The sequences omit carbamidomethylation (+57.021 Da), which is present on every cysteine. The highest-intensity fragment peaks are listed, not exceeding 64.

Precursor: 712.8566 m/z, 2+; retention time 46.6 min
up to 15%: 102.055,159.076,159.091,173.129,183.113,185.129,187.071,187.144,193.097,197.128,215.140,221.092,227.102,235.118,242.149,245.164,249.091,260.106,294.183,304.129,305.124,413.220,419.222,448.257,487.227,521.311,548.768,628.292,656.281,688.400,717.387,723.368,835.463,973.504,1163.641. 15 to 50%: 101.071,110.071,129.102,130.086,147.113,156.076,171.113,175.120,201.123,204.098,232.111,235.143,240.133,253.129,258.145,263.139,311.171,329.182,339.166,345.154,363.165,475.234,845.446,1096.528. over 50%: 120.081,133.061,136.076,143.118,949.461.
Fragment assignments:
147.113  y1 +K
294.183  y2 +F
521.311  y4 +NL
723.368  y6 +SD
949.461  y8 +PE
475.234  y8(2+)
1096.528  y9 +F
548.768  y9(2+)
171.113  b2 +GI
258.145  b3 +S
329.182  b4 +A
129.102  y1-H2O
130.086  y1-NH3
240.133  b3-H2O
311.171  b4-H2O
143.118  a2
102.055  imm E
120.081  imm F
Proposed sequence: GISAFPESDNLFK - confident, 99%
Molecular formula: C65H97N15O21
Monoisotopic mass: 1423.6983 Da
Precursor mass error: +0.2 ppm
Share of listed intensity explained: 41%
Bonds covered: 8 of 12
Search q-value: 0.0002
Protein match: Ubiquitin-conjugating enzyme E2 C (UBE2C, O00762)
Taxon: Homo sapiens
Neutral mass: 1423.699 Da

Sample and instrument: Sample species: Homo sapiens. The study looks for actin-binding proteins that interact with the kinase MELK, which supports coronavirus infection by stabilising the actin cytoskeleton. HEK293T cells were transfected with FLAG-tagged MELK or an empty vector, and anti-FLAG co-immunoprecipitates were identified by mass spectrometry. Recorded for this sample: strain: HEK293T; material: cell lysate; extract: anti-FLAG immunoprecipitate, 3×FLAG peptide eluate; time: 48 h after transfection. Enzyme used for proteolysis: trypsin. Setup: Q Exactive HF, HCD.